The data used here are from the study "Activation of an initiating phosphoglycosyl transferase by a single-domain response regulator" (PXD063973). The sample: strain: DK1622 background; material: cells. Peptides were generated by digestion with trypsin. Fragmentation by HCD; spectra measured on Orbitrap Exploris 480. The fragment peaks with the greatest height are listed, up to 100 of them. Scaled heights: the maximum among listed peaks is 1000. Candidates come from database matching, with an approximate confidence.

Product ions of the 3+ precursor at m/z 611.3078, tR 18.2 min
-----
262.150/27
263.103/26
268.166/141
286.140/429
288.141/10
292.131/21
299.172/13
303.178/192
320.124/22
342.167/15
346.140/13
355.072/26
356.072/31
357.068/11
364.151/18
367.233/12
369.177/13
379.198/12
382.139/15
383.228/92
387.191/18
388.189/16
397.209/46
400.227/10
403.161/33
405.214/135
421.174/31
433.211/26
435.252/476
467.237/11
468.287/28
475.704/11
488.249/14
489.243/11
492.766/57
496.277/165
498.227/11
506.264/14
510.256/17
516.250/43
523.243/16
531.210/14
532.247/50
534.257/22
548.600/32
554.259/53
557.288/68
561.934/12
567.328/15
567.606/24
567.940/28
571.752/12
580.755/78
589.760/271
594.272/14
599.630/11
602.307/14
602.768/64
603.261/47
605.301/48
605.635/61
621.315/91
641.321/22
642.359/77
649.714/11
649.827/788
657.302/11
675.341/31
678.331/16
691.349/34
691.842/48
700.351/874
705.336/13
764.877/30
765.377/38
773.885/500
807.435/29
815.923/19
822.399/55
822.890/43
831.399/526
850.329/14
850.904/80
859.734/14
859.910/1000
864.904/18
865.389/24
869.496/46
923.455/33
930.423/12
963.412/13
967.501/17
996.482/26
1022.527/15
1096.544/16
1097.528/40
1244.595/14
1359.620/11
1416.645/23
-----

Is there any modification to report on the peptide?
None.

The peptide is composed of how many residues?
Peptide length = 16 residues.

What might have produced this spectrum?
- LGDFTGQEDARPLEQR (90%)

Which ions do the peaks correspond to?
859.910 y15 2+; 700.351 y12 2+; 649.827 y11 2+; 831.399 y14 2+; 773.885 y13 2+; 435.252 y7 2+; 286.140 b3; 303.178 y2; 405.214 a4; 621.315 y10 2+; 850.904 y15-H2O 2+; 642.359 y5; 557.288 y9 2+; 605.635 precursor-H2O 3+ M+1; 492.766 y8 2+; 822.399 y14-H2O 2+; 605.301 precursor-H2O 3+; 691.842 b13-H2O 2+; 869.496 y7; 822.890 y14-NH3 2+; 516.250 b5-H2O; 765.377 y13-H2O 2+ M+1; 691.349 y12-H2O 2+; 421.174 GDFT internal; 764.877 y13-H2O 2+; 263.103 DF internal; 433.211 b4; 534.257 b5; 320.124 GDF internal; 364.151 DFT internal; 967.501 y8-NH3; 1096.544 y9-NH3; 506.264 a5; 963.412 b9; 346.140 DFT-H2O internal

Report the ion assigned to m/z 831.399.
That's y14 2+ at m/z 831.399, in other words the last 14 residues (DFTGQEDARPLEQR), charge 2+.

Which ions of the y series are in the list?
y2, y5, y7, y8, y9, y10, y11, y12, y13, y14 and y15.

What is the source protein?
Type VI secretion system-associated protein (MXAN_4807, Q1D305), residues 37 to 52.

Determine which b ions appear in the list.
b3, b4, b5 and b9.